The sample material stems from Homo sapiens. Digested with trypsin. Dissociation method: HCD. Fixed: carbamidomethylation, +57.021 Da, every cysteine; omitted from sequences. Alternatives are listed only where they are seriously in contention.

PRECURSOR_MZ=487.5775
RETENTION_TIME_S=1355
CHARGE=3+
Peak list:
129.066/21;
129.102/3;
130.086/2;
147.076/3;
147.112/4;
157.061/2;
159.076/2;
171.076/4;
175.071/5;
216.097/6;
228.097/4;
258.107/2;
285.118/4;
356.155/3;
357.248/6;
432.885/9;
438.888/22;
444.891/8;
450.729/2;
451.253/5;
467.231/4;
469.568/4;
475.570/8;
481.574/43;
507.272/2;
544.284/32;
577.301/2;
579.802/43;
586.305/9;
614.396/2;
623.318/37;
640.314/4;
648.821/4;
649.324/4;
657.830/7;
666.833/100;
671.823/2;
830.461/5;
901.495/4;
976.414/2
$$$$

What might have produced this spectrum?
GASSAGEASEKEPLK (99%)

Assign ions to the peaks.
129.066 b2 | 129.102 y1-H2O | 130.086 y1-NH3 | 147.076 SS-CO internal | 147.112 y1 | 157.061 SS-H2O internal | 159.076 AS internal | 175.071 SS internal | 216.097 b3 | 258.107 AGE internal | 285.118 b4-H2O | 356.155 b5-H2O | 357.248 y3 | 444.891 y13+++ | 451.253 y8++ | 481.574 parent-H2O+++ | 544.284 y10++ | 579.802 y11++ | 623.318 y12++ | 657.830 y13-H2O++ | 666.833 y13++ | 830.461 y7 | 901.495 y8